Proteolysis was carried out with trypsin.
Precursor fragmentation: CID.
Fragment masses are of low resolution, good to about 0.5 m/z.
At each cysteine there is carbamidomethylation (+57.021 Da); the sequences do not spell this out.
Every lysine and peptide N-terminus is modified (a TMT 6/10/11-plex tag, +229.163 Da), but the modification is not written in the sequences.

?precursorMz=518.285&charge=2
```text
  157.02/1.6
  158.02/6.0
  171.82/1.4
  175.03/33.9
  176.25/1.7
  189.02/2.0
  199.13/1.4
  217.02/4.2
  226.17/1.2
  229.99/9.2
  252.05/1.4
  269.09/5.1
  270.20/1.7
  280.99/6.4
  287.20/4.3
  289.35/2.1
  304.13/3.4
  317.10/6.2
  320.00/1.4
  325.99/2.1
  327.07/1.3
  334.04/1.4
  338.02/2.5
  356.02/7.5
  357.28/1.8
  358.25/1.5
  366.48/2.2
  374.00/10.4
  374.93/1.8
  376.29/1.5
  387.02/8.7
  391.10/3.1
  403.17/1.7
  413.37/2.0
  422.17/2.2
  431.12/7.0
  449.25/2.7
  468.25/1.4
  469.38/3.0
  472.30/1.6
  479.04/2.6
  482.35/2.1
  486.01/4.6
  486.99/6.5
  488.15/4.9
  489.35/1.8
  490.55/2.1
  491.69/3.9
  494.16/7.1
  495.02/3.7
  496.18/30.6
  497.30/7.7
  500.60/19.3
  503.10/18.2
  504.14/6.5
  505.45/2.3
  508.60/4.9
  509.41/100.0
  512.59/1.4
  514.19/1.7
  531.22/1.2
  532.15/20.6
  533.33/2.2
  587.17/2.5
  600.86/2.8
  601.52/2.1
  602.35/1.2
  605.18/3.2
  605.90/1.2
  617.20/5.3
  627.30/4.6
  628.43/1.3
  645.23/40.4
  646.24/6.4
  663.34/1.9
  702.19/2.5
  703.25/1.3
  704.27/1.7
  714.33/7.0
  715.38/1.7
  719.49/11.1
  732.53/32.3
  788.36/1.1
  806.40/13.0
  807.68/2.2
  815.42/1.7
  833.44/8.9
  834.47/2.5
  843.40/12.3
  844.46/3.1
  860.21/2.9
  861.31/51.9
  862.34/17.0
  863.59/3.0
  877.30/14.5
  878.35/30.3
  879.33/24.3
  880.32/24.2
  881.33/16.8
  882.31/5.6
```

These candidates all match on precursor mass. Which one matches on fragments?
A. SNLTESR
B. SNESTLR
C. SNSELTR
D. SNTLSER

D fits best. b and y ions with a match: 8 for A, 6 for B, 6 for C and 12 for D.

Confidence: 0.90
Alternatives: SNTISER (0.05)
Identified fragments, assuming the first:
509.41 → p-H2O++
861.31 → b6
645.23 → b4
175.03 → y1
532.15 → b3
862.34 → b6 13C
843.40 → b6-H2O
374.00 → y3-NH3
431.12 → b2
714.33 → b5-H2O
646.24 → b4 13C
317.10 → b1
158.02 → y1-NH3
627.30 → b4-H2O
304.13 → y2
605.18 → y5
391.10 → y3
587.17 → y5-H2O
533.33 → b3 13C
374.93 → y3-NH3 13C
628.43 → b4-H2O 13C